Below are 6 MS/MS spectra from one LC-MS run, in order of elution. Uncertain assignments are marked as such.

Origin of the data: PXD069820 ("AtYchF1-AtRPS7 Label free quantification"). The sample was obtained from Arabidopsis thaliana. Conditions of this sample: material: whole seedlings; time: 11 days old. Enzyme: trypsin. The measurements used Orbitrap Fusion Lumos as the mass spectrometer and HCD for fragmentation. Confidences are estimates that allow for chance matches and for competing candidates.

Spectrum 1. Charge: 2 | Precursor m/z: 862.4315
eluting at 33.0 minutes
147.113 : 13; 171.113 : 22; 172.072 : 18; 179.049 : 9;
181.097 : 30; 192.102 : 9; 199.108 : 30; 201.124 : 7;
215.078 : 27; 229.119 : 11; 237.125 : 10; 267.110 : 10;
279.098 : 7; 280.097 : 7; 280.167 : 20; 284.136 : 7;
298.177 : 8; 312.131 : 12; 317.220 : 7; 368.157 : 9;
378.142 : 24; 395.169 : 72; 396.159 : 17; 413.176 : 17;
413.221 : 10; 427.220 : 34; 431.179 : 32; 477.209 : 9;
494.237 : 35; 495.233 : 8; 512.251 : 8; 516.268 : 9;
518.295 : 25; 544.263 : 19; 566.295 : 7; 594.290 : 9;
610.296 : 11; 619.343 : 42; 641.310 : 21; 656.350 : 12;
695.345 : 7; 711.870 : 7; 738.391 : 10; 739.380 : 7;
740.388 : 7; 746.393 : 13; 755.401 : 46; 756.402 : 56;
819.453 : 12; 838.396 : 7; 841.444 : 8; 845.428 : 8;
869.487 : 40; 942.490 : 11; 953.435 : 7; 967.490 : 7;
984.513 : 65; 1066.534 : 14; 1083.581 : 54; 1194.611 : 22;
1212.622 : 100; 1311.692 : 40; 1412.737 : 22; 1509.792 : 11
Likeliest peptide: (+43.01)-GNPTVEVDIHTSNGIK (probable)
Formula: C72H118N22O27; Calculated mass: 1722.8537 Da; Mass error: -3.0 ppm; Observed mass: 1722.848 Da
Peak identities: 147.113 (y1), 171.113 (internal-GI), 172.072 (internal-NG), 181.097 (internal-PT-H2O), 199.108 (internal-PT), 201.124 (internal-TV), 215.078 (b2), 229.119 (internal-VE), 280.167 (internal-PTV-H2O), 284.136 (a3), 298.177 (internal-PTV), 312.131 (b3), 317.220 (y3), 395.169 (b4-H2O), 413.176 (b4), 427.220 (internal-PTVE), 494.237 (b5-H2O), 512.251 (b5), 518.295 (y5), 544.263 (b10-H2O^2+), 619.343 (y6), 656.350 (y12^2+), 738.391 (y7-H2O), 739.380 (y7-NH3), 746.393 (y14-H2O^2+), 755.401 (y14^2+), 756.402 (y7), 869.487 (y8), 967.490 (y9-NH3), 984.513 (y9), 1083.581 (y10), 1194.611 (y11-H2O), 1212.622 (y11), 1311.692 (y12), 1412.737 (y13), 1509.792 (y14)

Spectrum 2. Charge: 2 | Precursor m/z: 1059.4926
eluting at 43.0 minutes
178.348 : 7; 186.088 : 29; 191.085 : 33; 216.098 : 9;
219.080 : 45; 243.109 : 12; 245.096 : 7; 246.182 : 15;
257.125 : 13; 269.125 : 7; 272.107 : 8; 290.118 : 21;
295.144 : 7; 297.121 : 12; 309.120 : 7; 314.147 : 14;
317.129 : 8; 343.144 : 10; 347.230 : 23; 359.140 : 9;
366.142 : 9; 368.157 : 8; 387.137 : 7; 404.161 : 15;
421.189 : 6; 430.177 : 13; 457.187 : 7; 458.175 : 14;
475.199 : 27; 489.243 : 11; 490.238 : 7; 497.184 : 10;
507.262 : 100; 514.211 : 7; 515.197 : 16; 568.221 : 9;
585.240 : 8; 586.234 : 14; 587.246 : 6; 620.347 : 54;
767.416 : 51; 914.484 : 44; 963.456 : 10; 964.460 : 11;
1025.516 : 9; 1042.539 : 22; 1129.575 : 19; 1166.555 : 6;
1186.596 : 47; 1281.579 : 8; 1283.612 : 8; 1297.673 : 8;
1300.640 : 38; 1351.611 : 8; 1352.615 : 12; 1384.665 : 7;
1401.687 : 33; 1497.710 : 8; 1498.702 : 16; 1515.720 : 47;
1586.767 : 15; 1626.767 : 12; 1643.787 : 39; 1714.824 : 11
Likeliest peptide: SMANAGANTNGSQFFIC(+57.02)TVK (secure)
Formula: C89H140N26O30S2; Calculated mass: 2116.9670 Da; Mass error: +1.7 ppm; Observed mass: 2116.971 Da
Peak identities: 186.088 (internal-AN), 191.085 (a2), 216.098 (internal-NT), 219.080 (b2), 243.109 (internal-NAG), 246.182 (y2), 257.125 (internal-ANA), 272.107 (b3-H2O), 290.118 (b3), 295.144 (internal-FF), 314.147 (internal-ANAG), 317.129 (internal-MAN), 347.230 (y3), 387.137 (b4-NH3), 404.161 (b4), 421.189 (internal-FIC(+57.02)), 457.187 (b5-H2O), 458.175 (b5-NH3), 475.199 (b5), 490.238 (y4-NH3), 507.262 (y4), 514.211 (b6-H2O), 515.197 (b6-NH3), 586.234 (b7-NH3), 620.347 (y5), 767.416 (y6), 914.484 (y7), 1025.516 (y8-NH3), 1042.539 (y8), 1129.575 (y9), 1186.596 (y10), 1283.612 (y11-NH3), 1300.640 (y11), 1384.665 (y12-NH3), 1401.687 (y12), 1497.710 (y13-H2O), 1498.702 (y13-NH3), 1515.720 (y13), 1586.767 (y14), 1626.767 (y15-NH3), 1643.787 (y15), 1714.824 (y16)

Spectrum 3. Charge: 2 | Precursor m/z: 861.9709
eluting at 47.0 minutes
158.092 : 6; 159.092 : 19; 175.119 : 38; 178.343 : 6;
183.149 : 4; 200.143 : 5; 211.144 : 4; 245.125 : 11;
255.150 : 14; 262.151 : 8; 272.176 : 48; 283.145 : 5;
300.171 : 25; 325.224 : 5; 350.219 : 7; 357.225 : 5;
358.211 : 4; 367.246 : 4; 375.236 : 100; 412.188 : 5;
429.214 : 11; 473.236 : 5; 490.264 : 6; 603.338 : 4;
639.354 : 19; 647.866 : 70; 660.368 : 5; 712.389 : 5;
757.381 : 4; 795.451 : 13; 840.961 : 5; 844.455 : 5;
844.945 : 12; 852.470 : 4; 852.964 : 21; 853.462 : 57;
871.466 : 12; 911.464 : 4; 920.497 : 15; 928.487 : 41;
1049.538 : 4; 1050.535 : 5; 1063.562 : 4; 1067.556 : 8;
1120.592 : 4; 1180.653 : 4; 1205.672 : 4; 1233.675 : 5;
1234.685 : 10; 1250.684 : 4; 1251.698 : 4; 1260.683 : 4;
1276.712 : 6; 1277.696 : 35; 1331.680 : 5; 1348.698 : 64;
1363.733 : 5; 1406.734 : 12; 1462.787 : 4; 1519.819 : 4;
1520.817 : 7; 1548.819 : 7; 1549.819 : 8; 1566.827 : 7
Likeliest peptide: WLEPLRGPNGLDLSR (secure)
Formula: C77H123N23O22; Calculated mass: 1721.9213 Da; Mass error: +3.4 ppm; Observed mass: 1721.927 Da
Peak identities: 158.092 (y1-NH3), 159.092 (immonium W), 175.119 (y1), 183.149 (internal-PL-CO), 211.144 (internal-PL), 245.125 (y2-NH3), 262.151 (y2), 272.176 (a2), 300.171 (b2), 357.225 (y3-H2O), 358.211 (y3-NH3), 367.246 (internal-PLR), 375.236 (y3), 429.214 (b3), 473.236 (y4-NH3), 490.264 (y4), 639.354 (b5), 647.866 (y12^2+), 660.368 (y6), 712.389 (y13^2+), 757.381 (y7-NH3), 795.451 (b6), 852.470 (b7), 852.964 (p-H2O^2+), 853.462 (p-NH3^2+), 871.466 (y8), 911.464 (y9-NH3), 928.487 (y9), 1063.562 (b9), 1067.556 (y10-NH3), 1120.592 (b10), 1180.653 (y11-NH3), 1233.675 (b11), 1276.712 (y12-H2O), 1277.696 (y12-NH3), 1331.680 (b12-NH3), 1348.698 (b12), 1406.734 (y13-NH3), 1519.819 (y14-NH3), 1520.817 (a14), 1548.819 (b14), 1549.819 (b14 M+1)

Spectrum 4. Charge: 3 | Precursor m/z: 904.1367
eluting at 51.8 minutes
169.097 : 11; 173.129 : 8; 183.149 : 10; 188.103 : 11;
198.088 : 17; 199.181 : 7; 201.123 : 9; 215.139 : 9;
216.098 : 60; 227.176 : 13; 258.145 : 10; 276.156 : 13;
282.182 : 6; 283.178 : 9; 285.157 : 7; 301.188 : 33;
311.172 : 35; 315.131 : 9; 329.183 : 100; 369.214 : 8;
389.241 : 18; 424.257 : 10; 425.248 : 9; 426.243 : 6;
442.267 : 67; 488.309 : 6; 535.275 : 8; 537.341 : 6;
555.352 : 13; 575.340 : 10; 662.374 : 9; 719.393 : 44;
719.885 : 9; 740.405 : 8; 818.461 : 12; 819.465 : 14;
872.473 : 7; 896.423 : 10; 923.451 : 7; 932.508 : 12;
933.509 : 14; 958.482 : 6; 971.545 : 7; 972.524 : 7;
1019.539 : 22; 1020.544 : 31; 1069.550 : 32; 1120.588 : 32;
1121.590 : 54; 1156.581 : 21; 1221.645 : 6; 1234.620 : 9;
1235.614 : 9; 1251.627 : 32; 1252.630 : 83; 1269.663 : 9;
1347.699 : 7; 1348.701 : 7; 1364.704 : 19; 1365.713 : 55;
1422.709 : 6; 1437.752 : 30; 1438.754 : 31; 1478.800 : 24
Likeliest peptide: SSTGPISQTVLAMPALSPTMSHGNVVK (probable)
Formula: C116H196N32O38S2; Calculated mass: 2709.3830 Da; Mass error: +2.0 ppm; Observed mass: 2709.388 Da
Peak identities: 173.129 (y3^2+), 282.182 (internal-PAL), 311.172 (internal-ISQ-H2O), 315.131 (b4-H2O), 329.183 (internal-ISQ), 369.214 (internal-TGPI), 442.267 (y4-NH3), 535.275 (y10^2+), 740.405 (y7), 958.482 (b10), 1069.550 (y10), 1156.581 (y11), 1252.630 (y12-NH3), 1269.663 (y12), 1437.752 (y14), 1438.754 (y14 M+1)

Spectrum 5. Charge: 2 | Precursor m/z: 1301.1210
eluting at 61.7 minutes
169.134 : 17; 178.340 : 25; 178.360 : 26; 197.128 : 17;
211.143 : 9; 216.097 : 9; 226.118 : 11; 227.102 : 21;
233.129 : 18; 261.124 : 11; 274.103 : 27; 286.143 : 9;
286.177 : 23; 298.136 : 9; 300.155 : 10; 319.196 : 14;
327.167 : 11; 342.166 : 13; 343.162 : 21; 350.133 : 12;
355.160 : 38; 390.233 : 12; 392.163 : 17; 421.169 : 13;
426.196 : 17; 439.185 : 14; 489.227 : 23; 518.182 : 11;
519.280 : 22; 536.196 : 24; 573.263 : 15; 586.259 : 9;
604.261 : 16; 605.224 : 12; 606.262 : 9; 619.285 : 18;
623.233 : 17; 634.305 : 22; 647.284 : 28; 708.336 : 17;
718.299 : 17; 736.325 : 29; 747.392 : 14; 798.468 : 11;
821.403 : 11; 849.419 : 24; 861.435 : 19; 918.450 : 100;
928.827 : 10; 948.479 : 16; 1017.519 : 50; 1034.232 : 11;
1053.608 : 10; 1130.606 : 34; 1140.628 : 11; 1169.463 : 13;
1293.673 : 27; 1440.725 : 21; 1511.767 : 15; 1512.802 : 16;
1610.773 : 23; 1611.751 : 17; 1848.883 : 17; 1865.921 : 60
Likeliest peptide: SGEFDSLPEQAFYLVGNIDEATAK (secure)
Formula: C116H173N27O41; Calculated mass: 2600.2282 Da; Mass error: -0.3 ppm; Observed mass: 2600.227 Da
Peak identities: 211.143 (internal-LP), 227.102 (internal-PE), 274.103 (b3), 319.196 (y3), 343.162 (internal-NID), 350.133 (internal-FDS), 355.160 (internal-PEQ), 390.233 (y4), 421.169 (b4), 426.196 (internal-PEQA), 518.182 (b5-H2O), 519.280 (y5), 536.196 (b5), 573.263 (internal-PEQAF), 605.224 (b6-H2O), 623.233 (b6), 634.305 (y6), 718.299 (b7-H2O), 736.325 (b7), 747.392 (y7), 861.435 (y8), 918.450 (y9), 1017.519 (y10), 1130.606 (y11), 1293.673 (y12), 1440.725 (y13), 1511.767 (y14), 1848.883 (y17-NH3), 1865.921 (y17)

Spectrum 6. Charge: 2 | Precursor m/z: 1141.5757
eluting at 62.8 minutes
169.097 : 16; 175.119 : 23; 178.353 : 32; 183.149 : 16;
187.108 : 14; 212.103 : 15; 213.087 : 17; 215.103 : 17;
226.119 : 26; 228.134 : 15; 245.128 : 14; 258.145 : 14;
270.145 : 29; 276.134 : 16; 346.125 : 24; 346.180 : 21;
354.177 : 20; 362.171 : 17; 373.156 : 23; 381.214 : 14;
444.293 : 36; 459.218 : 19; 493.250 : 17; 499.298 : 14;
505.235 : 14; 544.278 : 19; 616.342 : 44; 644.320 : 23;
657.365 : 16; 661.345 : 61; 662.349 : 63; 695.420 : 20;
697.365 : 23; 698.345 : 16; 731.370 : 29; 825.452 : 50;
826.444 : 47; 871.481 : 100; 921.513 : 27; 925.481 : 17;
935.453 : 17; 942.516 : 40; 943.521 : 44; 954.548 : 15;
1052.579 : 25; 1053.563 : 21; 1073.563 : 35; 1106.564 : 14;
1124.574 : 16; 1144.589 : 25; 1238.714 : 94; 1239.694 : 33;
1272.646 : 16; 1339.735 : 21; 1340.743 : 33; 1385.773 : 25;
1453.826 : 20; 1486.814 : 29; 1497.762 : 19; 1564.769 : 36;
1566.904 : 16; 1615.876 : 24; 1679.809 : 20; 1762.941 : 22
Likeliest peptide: (+43.01)-MPTFFETFPVVLVDGDGIVR (favoured)
Observed mass: 2281.137 Da
Peak identities: 175.119 (y1), 346.180 (internal-PTF), 373.156 (b3), 444.293 (y4), 616.342 (y6), 731.370 (y7), 943.521 (y9), 1238.714 (y12), 1385.773 (y13), 1486.814 (y14), 1615.876 (y15), 1762.941 (y16)